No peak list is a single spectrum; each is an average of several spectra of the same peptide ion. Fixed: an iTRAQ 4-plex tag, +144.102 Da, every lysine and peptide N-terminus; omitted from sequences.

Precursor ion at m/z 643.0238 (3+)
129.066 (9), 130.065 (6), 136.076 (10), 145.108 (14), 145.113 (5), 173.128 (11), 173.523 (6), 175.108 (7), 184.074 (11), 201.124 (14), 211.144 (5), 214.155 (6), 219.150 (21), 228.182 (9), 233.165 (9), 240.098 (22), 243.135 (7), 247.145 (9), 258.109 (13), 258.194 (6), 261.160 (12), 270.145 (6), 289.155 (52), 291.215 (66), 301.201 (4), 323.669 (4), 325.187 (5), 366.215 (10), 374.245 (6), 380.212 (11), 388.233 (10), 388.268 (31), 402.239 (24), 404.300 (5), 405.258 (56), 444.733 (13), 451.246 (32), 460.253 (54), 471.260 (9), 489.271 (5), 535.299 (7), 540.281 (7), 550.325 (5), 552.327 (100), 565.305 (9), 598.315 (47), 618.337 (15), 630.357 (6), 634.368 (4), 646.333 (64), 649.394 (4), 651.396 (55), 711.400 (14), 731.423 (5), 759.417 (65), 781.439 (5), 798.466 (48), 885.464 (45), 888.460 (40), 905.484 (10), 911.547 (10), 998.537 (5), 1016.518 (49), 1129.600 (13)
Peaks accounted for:
145.108 → cleaved tag
219.150 → internal FV-CO
233.165 → internal LF-CO
240.098 → internal EQ-H2O
243.135 → internal LE
247.145 → internal FV
258.109 → internal EQ
258.194 → b1
261.160 → internal LF
291.215 → y1
388.233 → y2-NH3
405.258 → y2
460.253 → b3
535.299 → y3-NH3
552.327 → y3
618.337 → a4
634.368 → y4-NH3
646.333 → b4
651.396 → y4
731.423 → a5
759.417 → b5
781.439 → y5-NH3
798.466 → y5
888.460 → b6
911.547 → y6
1016.518 → b7
1129.600 → b8
Suggested sequence: ISDWLEQLFVFNK [very strong]
Elemental formula: C87[13C]6H139N19[15N]2O23 | Calculated monoisotopic mass: 1926.0495 Da

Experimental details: Taxonomy: Plasmodium falciparum. Fragmentation | HCD.